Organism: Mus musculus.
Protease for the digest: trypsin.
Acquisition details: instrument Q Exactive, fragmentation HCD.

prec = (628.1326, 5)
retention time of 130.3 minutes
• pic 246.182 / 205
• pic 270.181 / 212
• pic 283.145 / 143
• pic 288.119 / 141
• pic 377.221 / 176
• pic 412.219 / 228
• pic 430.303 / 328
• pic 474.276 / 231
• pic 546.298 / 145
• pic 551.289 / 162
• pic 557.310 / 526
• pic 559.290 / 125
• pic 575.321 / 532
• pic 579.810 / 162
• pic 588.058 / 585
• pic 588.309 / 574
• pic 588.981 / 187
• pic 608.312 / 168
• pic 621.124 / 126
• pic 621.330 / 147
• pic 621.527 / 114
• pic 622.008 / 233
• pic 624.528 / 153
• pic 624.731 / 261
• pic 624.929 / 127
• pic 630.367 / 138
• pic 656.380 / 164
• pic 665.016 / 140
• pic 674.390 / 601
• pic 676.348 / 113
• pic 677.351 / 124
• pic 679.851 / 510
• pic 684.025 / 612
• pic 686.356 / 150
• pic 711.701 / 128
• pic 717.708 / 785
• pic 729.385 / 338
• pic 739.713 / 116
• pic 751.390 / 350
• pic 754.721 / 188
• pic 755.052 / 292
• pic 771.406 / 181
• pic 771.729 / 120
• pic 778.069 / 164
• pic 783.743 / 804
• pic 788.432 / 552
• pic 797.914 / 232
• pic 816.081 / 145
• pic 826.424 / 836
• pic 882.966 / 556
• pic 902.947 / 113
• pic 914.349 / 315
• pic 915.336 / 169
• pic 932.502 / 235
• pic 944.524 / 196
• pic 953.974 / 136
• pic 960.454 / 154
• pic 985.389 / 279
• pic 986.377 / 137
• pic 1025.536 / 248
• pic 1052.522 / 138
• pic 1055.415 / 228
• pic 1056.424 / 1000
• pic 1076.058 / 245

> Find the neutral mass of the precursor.
From (m/z − 1.00728) × 5 we get 3135.627 Da.

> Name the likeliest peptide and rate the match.
KTFPTVNPTTGEVIGHVAEGDRADVDLAVK, confident, 99%

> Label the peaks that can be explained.
| m/z | ion |
|---|---|
| 826.424 | y16^2+ |
| 783.743 | y23^3+ |
| 684.025 | y20^3+ |
| 674.390 | b6 |
| 882.966 | y17^2+ |
| 788.432 | b7 |
| 575.321 | b5 |
| 557.310 | b5-H2O |
| 679.851 | y13^2+ |
| 751.390 | y22^3+ |
| 729.385 | y14^2+ |
| 430.303 | y4 |
| 624.731 | p-NH3^5+ |
| 1025.536 | y20^2+ |
| 932.502 | y18^2+ |
| 622.008 | y18^3+ |
| 797.914 | y15^2+ |
| 474.276 | b4 |
| 412.219 | int(PTVN) |
| 270.181 | int(VIG) |
| 246.182 | y2 |
| 588.981 | y17^3+ |
| 771.406 | b7-NH3 |
| 377.221 | b3 |
| 656.380 | b6-H2O |
| 579.810 | y11^2+ |
| 624.528 | p-H2O^5+ |
| 288.119 | int(TGE) |
| 665.016 | y19^3+ |
| 624.929 | p-NH3^5+ isotope |

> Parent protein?
Aldehyde dehydrogenase X, mitochondrial (Aldh1b1, Q9CZS1), residues 54 to 83.

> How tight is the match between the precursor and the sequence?
A theoretical m/z of 628.1313 puts the error at +2.1 ppm.